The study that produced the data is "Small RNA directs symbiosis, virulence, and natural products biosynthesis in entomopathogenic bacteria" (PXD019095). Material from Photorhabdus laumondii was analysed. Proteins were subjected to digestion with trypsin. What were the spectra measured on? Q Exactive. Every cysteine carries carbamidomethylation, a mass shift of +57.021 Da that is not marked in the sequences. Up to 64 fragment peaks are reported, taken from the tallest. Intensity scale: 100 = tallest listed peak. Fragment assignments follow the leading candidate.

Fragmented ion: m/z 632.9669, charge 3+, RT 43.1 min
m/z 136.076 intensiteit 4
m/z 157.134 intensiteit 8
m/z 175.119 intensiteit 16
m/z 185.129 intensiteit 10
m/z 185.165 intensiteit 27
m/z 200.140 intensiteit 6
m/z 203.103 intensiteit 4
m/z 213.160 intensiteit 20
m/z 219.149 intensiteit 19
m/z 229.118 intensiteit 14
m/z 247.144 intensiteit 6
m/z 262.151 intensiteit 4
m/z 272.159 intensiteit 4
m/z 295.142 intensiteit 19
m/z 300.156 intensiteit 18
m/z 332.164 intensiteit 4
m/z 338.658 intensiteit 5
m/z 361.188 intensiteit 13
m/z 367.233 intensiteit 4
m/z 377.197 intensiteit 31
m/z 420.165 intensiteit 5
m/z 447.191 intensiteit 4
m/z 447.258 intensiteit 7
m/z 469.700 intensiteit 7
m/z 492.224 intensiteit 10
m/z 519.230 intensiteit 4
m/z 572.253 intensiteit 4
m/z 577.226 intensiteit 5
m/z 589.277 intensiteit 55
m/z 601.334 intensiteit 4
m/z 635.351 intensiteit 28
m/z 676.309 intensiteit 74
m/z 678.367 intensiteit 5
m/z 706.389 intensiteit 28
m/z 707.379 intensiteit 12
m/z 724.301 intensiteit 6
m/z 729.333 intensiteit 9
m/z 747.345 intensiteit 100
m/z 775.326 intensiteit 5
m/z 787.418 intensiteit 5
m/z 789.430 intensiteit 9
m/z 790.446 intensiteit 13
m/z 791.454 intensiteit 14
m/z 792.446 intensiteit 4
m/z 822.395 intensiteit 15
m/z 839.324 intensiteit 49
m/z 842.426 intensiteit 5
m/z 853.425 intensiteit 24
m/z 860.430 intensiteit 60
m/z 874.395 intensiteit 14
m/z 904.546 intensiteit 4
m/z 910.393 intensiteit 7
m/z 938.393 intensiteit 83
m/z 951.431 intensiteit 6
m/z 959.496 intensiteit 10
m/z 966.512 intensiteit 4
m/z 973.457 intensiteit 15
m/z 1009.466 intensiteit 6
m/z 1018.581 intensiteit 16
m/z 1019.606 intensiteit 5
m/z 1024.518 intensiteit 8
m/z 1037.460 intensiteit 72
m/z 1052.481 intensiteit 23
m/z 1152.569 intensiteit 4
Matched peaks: 175.119 y1 +R, 377.197 y3 +AM, 492.224 y4 +D, 589.277 y5 +P, 295.142 y5 2+, 676.309 y6 +S, 338.658 y6 2+, 747.345 y7 +A, 860.430 y8 +I, 959.496 y9 +V, 577.226 b5, 724.301 b6 +F, 839.324 b7 +D, 420.165 b7 2+, 938.393 b8 +V, 469.700 b8 2+, 1037.460 b9 +V, 519.230 b9 2+, 572.253 y5-NH3, 729.333 y7-H2O, 842.426 y8-H2O, 775.326 b7-CH4SO, 874.395 b8-CH4SO, 973.457 b9-CH4SO, 910.393 a8, 1009.466 a9, 157.134 internal-IA-CO, 185.129 internal-IA, 185.165 internal-VI-CO, 213.160 internal-VI, 272.159 internal-IAS
Leading candidate: KGEM(+15.99)DFDVVIASPDAMR [firm]
Formula: C80H129N21O28S2
Theoretical neutral mass: 1895.8757 Da
Matched intensity: 69%
Bond coverage: 11 of 16
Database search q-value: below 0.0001
Protein: Large ribosomal subunit protein uL1 (rplA, Q7N9A7)
Location: 106-122
Organism: Photorhabdus laumondii
Measured neutral mass: 1895.879 Da
Order not fixed by the main ion series: K1-D5, A15-M16